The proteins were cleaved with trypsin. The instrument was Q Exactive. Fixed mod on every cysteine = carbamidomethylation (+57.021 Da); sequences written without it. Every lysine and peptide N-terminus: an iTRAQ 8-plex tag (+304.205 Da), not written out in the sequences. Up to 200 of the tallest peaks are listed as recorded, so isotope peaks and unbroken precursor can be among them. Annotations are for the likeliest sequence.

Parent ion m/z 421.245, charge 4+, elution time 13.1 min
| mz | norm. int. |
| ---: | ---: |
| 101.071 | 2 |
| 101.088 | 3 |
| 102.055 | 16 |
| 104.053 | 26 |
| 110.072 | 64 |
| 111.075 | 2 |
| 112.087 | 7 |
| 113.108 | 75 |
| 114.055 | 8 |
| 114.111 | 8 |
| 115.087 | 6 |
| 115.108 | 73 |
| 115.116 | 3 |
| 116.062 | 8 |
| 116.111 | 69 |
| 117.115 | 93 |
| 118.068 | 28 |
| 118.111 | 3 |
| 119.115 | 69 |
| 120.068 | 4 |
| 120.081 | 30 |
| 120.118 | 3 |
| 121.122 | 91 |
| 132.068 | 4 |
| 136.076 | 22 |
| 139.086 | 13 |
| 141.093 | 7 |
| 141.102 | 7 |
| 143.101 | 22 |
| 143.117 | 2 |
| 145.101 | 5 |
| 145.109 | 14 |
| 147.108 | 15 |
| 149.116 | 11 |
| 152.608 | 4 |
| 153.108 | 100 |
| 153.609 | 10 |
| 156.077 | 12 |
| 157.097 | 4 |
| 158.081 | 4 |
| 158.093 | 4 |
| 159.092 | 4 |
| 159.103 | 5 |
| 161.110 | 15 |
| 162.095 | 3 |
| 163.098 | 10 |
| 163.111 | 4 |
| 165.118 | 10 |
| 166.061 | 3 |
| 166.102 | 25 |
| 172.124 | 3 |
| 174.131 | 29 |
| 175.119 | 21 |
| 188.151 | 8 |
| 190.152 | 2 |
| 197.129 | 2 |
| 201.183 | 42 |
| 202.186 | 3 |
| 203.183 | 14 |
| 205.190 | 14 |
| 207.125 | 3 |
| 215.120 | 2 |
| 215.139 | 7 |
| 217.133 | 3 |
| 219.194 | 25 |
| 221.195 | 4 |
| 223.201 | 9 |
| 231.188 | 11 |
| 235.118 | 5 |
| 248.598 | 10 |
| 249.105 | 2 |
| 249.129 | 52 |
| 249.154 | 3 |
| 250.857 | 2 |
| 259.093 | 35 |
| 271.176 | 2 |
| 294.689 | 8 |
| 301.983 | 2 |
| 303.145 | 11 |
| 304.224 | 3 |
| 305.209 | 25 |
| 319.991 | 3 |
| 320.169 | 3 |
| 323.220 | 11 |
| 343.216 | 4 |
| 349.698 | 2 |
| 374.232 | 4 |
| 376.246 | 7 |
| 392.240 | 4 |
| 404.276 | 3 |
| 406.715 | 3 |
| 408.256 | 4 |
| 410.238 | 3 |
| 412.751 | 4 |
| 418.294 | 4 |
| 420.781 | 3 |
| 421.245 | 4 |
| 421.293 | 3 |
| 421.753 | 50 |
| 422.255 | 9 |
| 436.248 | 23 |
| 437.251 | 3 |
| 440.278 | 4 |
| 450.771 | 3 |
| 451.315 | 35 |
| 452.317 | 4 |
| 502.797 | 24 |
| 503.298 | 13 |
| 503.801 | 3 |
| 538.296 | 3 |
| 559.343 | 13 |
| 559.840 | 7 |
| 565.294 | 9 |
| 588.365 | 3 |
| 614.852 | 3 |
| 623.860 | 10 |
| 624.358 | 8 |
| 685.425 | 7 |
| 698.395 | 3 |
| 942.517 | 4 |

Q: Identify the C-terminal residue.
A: It is lysine (K).

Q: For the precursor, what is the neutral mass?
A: Applying (m/z − 1.00728) × 4 yields 1680.951 Da.

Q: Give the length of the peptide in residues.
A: The peptide has 8 residues.

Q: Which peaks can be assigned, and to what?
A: {"117.115": "reporter", "121.122": "reporter", "113.108": "reporter", "115.108": "reporter", "119.115": "reporter", "116.111": "reporter", "110.072": "imm(H)", "451.315": "y1", "104.053": "imm(M)", "305.209": "intact tag", "502.797": "y5++", "436.248": "b1", "136.076": "imm(Y)", "102.055": "imm(E)", "503.298": "y5++ isotope", "559.343": "y6++", "623.860": "y7++", "565.294": "b2", "114.111": "reporter", "624.358": "y7++ isotope", "294.689": "y2++", "112.087": "imm(R-NH3)", "559.840": "y6++ isotope", "685.425": "y3", "421.245": "p++++", "412.751": "y4-NH3++", "343.216": "y3++", "408.256": "a1", "452.317": "y1 isotope", "503.801": "y5++ 2nd isotope", "115.116": "reporter", "120.118": "reporter", "614.852": "y7-H2O++", "118.111": "reporter", "437.251": "b1 isotope", "111.075": "imm(H) isotope"}

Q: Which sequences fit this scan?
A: MEIYRPHK, very strong